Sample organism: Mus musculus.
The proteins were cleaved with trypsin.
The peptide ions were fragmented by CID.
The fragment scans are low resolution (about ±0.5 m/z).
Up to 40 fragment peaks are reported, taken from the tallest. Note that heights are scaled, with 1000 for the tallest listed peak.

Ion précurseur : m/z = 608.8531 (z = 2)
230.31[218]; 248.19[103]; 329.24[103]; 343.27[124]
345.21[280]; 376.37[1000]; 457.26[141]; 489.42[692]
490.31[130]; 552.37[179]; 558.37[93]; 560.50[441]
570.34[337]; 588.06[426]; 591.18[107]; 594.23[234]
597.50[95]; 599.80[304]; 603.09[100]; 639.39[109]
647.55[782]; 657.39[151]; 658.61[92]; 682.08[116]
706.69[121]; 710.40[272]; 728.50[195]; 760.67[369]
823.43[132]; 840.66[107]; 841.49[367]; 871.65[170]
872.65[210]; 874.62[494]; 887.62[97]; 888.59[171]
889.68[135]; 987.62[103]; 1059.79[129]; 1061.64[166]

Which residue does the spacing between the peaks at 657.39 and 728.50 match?
A residue mass of 71.04, that of alanine (A), matches the observed gap of 71.11.

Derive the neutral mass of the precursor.
1215.692 Da, found by subtracting 1.00728 from the m/z and multiplying the difference by 2.

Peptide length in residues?
Peptide length = 9 residues.

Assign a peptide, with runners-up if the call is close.
TPEELSAIK[+229.1629]
Estimated probability: 99%

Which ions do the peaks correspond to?
376.37 is y1, 457.26 is b4, 489.42 is y2, 490.31 is y2 iso1, 552.37 is b5-H2O, 558.37 is y8^2, 560.50 is y3, 570.34 is b5, 599.80 is precursor-H2O^2, 639.39 is b6-H2O, 647.55 is y4, 657.39 is b6, 710.40 is b7-H2O, 728.50 is b7, 760.67 is y5, 823.43 is b8-H2O, 841.49 is b8, 871.65 is y6-H2O, 872.65 is y6-NH3, 889.68 is y6

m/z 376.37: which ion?
That peak, m/z 376.37, is y1: the last residue (K), charge 1+.

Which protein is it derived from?
Annexin A5 (Anxa5, P48036), residues 116 to 124.